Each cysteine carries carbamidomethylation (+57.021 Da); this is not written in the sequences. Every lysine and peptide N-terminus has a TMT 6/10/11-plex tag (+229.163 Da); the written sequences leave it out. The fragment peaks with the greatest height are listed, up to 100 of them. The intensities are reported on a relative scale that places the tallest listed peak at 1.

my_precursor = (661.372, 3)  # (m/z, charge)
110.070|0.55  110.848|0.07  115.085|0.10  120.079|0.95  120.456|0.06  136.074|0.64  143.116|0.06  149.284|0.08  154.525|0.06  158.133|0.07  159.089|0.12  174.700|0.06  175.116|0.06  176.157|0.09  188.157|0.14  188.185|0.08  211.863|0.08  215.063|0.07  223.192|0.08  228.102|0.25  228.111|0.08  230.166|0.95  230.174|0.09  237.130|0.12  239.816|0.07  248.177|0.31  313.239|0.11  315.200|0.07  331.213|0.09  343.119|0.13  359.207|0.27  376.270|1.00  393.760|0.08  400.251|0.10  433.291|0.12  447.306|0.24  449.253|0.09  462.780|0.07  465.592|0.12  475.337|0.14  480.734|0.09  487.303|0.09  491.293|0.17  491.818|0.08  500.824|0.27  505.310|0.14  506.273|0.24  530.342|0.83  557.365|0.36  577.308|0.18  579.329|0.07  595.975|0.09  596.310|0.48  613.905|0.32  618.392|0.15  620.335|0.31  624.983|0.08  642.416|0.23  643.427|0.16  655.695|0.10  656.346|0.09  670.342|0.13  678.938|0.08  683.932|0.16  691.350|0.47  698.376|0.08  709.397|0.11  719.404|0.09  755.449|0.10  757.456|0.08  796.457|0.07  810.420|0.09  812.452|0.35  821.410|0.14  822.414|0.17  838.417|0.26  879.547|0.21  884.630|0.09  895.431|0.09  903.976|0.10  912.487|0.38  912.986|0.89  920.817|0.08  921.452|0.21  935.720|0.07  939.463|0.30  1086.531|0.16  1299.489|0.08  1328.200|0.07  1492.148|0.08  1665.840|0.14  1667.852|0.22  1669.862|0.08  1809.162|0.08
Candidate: EFANFTFPRLPGK, probability 99%
Mods: only the fixed ones | Formula: C89[13C]8H146N20[15N]2O22 | Monoisotopic mass: 1981.1191 Da | Share of listed intensity explained: 39% | Backbone bonds with an ion: 11 of 12 | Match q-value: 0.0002 | Stretches of unproven order: P8-R9
Annotation: 376.270 y1, 120.079 Imm-F, 230.166 whole tag, 530.342 y3, 691.350 b4, 812.452 y12^2+, 939.463 b6, 359.207 b1, 838.417 b5, 506.273 b2, 921.452 b6-H2O, 879.547 y6-NH3, 577.308 b3, 643.427 y4, 1086.531 b7, 670.342 b9^2+, 433.291 y2, 655.695 prec-NH3^3+, 331.213 a1, 810.420 a5

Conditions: The sample was obtained from Mus musculus. Sample conditions: run type: fraction series; material: striatum; mixed conditions: vehicle + L-dopa and sitagliptin + L-dopa; fraction: fraction 07. The proteins had been digested by trypsin. Measured on Orbitrap Exploris 240 (HCD).